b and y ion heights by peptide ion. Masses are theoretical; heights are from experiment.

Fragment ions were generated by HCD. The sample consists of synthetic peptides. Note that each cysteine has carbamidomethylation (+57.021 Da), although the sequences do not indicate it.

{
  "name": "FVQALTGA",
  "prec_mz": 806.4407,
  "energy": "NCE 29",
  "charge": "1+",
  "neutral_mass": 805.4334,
  "x": [247.144,248.124,361.208,375.203,432.245,446.240,559.324,560.304,660.372,717.393],
  "rel": [9,8,5,58,7,100,55,14,37,9],
  "annotation": ["b2","y3","y4","b3","y5","b4","b5","y6","b6","b7"]
}

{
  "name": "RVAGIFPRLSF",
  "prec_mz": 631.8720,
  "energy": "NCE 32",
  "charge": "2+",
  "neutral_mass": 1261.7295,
  "x": [166.086,253.118,256.177,310.182,327.214,366.202,371.224,449.275,497.319,505.817,522.303,549.333,619.356,644.388,741.441,766.425,879.509,936.530,1007.567,1106.636],
  "rel": [30,34,6,2,4,4,1,76,34,11,2,40,22,100,4,16,5,17,41,32],
  "annotation": ["y1","y2","b2","y5^2+","b3","y3","b7^2+","b8^2+","b5","b9^2+","y4","b10^2+","y5","b6","b7","y6","y7","y8","y9","y10"]
}

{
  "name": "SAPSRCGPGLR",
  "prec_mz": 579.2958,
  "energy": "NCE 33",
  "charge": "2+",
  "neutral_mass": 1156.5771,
  "x": [159.076,175.119,256.129,442.277,499.262,499.299,500.261,535.780,659.329,716.314,870.389,983.473],
  "rel": [32,100,3,16,13,16,58,13,42,10,13,87],
  "annotation": ["b2","y1","b3","y4","b5","y5","y9^2+","y10^2+","y6","b7","b9","b10"]
}

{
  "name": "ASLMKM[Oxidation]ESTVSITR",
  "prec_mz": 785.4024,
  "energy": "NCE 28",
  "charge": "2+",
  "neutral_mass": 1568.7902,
  "x": [175.119,272.160,276.167,389.251,403.201,476.283,531.296,575.351,584.306,649.826,676.399,678.331,706.368,749.884,763.431,807.374,892.473,1039.509,1167.604,1298.644],
  "rel": [31,50,17,12,30,30,18,14,61,76,17,11,32,21,34,11,50,100,50,20],
  "annotation": ["y1","b3","y2","y3","b4","y4","b5","y5","y10^2+","y11^2+","y6","b6","y12^2+","y13^2+","y7","b7","y8","y9","y10","y11"]
}

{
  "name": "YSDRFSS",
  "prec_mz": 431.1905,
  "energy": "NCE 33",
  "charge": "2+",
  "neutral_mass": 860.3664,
  "x": [251.103,366.130,496.251,611.278,698.310],
  "rel": [8,3,71,65,100],
  "annotation": ["b2","b3","y4","y5","y6"]
}

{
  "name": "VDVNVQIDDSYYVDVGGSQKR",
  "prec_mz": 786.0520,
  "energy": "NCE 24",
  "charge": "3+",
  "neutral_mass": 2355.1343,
  "x": [215.103,314.171,428.214,527.282,632.347,731.416,737.352,794.866,846.443,851.408,915.437,964.971,1021.993,1071.527],
  "rel": [20,7,33,20,13,7,7,47,13,53,100,40,33,13],
  "annotation": ["b2","b3","b4","b5","y6","y7","y13^2+","y14^2+","y8","y15^2+","y16^2+","y17^2+","y18^2+","y19^2+"]
}

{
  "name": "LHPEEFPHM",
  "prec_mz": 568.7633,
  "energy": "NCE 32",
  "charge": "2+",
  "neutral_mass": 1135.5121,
  "x": [150.058,251.150,266.123,287.117,384.170,443.692,494.238,512.221,531.238,606.288,660.281,753.357,789.324,886.376],
  "rel": [3,100,2,14,59,8,2,9,6,2,6,6,4,83],
  "annotation": ["y1","b2","y4^2+","y2","y3","y7^2+","b8^2+","y8^2+","y4","b5","y5","b6","y6","y7"]
}

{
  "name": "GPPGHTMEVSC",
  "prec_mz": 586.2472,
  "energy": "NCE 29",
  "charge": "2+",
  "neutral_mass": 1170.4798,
  "x": [155.081,179.048,266.081,446.215,557.736,807.345,906.414,993.446,1017.413],
  "rel": [17,81,100,6,8,28,52,25,28],
  "annotation": ["b2","y1","y2","b5","y10^2+","b8","b9","b10","y9"]
}

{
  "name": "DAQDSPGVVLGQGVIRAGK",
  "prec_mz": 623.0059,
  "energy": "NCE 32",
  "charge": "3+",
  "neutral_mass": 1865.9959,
  "x": [147.113,187.071,204.134,275.171,315.130,350.727,414.756,430.157,431.272,443.267,499.809,517.189,544.357,549.343,598.877,627.388,643.425,675.914,700.446,719.430,776.944,828.505,840.973,885.526,998.611,1097.679,1196.747,1253.769,1350.822],
  "rel": [6,36,4,4,14,3,2,7,10,14,14,6,14,22,6,12,7,100,38,40,38,13,9,76,51,35,3,5,4],
  "annotation": ["y1","b2","y2","y3","b3","y7^2+","y8^2+","b4","y4","y9^2+","y10^2+","b5","y5","y11^2+","y12^2+","y13^2+","y6","y14^2+","y7","y15^2+","y16^2+","y8","y17^2+","y9","y10","y11","y12","y13","y14"]
}

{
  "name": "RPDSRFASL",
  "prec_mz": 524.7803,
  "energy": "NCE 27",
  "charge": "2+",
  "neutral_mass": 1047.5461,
  "x": [132.102,219.134,254.161,306.664,369.188,380.198,415.717,446.730,459.233,593.341,680.373,795.400,892.452,917.459],
  "rel": [13,18,22,8,78,5,11,7,36,2,100,23,32,7],
  "annotation": ["y1","y2","b2","b5^2+","b3","b6^2+","b7^2+","y8^2+","b8^2+","y5","y6","y7","y8","b8"]
}

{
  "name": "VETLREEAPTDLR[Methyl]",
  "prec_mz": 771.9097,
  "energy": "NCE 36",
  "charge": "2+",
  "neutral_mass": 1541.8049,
  "x": [189.135,229.118,302.219,330.166,599.351,615.346,657.854,686.383,815.426,857.436,928.473,944.468,1126.574,1241.601,1354.685],
  "rel": [15,6,100,2,3,5,9,7,3,7,7,4,2,63,4],
  "annotation": ["y1","b2","y2","b3","b5","y5","y11^2+","y6","y7","b7","b8","y8","b10","b11","b12"]
}

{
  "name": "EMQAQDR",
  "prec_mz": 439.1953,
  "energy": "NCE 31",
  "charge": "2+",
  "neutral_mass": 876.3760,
  "x": [175.119,261.090,290.146,418.204,489.242,617.300,748.341],
  "rel": [36,3,28,42,100,72,3],
  "annotation": ["y1","b2","y2","y3","y4","y5","y6"]
}

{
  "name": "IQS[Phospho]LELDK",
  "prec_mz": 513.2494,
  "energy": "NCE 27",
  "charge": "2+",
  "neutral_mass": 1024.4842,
  "x": [147.113,242.150,262.140,375.224,409.148,456.707,504.266,617.350,651.275,784.349,879.386,912.407],
  "rel": [22,53,26,26,7,50,27,22,8,100,2,16],
  "annotation": ["y1","b2","y2","y3","b3","y7^2+","y4","y5","b5","y6","b7","y7"]
}